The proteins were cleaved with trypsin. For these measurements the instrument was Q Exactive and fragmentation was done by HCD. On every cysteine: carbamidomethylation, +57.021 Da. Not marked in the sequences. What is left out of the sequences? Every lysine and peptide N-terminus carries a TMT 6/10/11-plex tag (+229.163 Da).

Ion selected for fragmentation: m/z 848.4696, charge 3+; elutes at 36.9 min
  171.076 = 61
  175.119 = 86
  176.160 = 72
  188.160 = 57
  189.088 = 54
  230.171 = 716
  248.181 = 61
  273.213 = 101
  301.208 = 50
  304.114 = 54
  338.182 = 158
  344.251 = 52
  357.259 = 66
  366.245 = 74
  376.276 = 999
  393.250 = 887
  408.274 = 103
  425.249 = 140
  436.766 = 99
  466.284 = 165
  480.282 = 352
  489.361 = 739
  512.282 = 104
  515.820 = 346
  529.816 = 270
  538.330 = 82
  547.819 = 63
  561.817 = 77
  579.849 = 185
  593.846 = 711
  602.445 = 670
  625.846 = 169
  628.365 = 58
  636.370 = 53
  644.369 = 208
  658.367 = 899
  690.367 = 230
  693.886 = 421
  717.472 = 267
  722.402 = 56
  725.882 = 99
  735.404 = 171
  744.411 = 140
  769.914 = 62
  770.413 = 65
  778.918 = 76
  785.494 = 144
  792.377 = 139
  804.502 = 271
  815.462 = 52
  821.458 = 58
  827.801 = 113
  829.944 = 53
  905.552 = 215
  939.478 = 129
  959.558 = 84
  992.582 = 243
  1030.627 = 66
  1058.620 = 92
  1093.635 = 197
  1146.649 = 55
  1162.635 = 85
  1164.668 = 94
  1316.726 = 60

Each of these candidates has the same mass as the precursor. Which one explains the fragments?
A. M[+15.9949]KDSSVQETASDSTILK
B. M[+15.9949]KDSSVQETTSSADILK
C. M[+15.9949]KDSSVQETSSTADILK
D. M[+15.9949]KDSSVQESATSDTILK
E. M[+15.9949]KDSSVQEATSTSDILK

Candidate E, M[+15.9949]KDSSVQEATSTSDILK. Matched fragment ions of the b and y series: 11 for A, 10 for B, 10 for C, 10 for D and 15 for E.

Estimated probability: 0.99
Labelled peaks:
230.171  tag ion
304.114  internal TSD
376.276  y1+
425.249  b3++
489.361  y2+
512.282  b5++
561.817  b6++
602.445  y3+
625.846  b7++
690.367  b8++
717.472  y4+
725.882  b9++
785.494  b3-CH4SO+
804.502  y5+
905.552  y6+
959.558  b5-CH4SO+
992.582  y7+
1058.620  b6-CH4SO+
1093.635  y8+
1146.649  y9-H2O+
1164.668  y9+